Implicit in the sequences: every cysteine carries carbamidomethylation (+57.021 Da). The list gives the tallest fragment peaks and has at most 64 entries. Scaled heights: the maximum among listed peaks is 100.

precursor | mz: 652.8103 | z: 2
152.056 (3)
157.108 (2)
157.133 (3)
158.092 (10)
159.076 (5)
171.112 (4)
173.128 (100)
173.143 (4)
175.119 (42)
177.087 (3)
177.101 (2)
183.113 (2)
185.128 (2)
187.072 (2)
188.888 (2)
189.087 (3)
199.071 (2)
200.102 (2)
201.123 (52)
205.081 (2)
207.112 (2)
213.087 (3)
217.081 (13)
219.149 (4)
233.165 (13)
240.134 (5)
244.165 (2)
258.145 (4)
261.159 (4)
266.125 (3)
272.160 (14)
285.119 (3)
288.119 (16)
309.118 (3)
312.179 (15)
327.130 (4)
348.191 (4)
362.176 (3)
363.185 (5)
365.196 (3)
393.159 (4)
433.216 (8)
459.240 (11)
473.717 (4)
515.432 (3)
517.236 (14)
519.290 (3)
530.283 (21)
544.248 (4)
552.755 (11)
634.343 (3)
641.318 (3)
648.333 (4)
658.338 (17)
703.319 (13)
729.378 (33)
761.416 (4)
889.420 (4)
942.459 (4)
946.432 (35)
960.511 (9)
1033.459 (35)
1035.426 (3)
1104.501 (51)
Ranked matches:
  SIASGCAQAFHR | 99%
Modified residues: only the fixed ones | Theoretical neutral mass: 1303.6092 Da | Matched intensity: 74%
Interpreted peaks:
152.056 (3) ?
157.108 (2) y1-H2O
157.133 (3) internal IA-CO
158.092 (10) y1-NH3
159.076 (5) internal AS
171.112 (4) ?
173.128 (100) a2
173.143 (4) ?
175.119 (42) y1
177.087 (3) ?
177.101 (2) ?
183.113 (2) b2-H2O
185.128 (2) internal IA
187.072 (2) ?
188.888 (2) ?
189.087 (3) ?
199.071 (2) ?
200.102 (2) internal AQ
201.123 (52) b2
205.081 (2) ?
207.112 (2) ?
213.087 (3) ?
217.081 (13) ?
219.149 (4) ?
233.165 (13) ?
240.134 (5) ?
244.165 (2) a3
258.145 (4) ?
261.159 (4) ?
266.125 (3) ?
272.160 (14) b3
285.119 (3) ?
288.119 (16) ?
309.118 (3) ?
312.179 (15) y2
327.130 (4) ?
348.191 (4) ?
362.176 (3) ?
363.185 (5) ?
365.196 (3) y6++
393.159 (4) ?
433.216 (8) ?
459.240 (11) y3
473.717 (4) y8++
515.432 (3) ?
517.236 (14) y9++
519.290 (3) ?
530.283 (21) y4
544.248 (4) y10-NH3++
552.755 (11) y10++
634.343 (3) ?
641.318 (3) y5-NH3
648.333 (4) ?
658.338 (17) y5
703.319 (13) ?
729.378 (33) y6
761.416 (4) ?
889.420 (4) y7
942.459 (4) ?
946.432 (35) y8
960.511 (9) ?
1033.459 (35) y9
1035.426 (3) ?
1104.501 (51) y10

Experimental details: The study's record names Alteromonas macleodii and Ruegeria pomeroyi DSS-3. Conditions of this sample: strain: DSS-3; material: cells; medium: acetate. enzyme=trypsin. Tandem mass spectra were obtained on Orbitrap Fusion.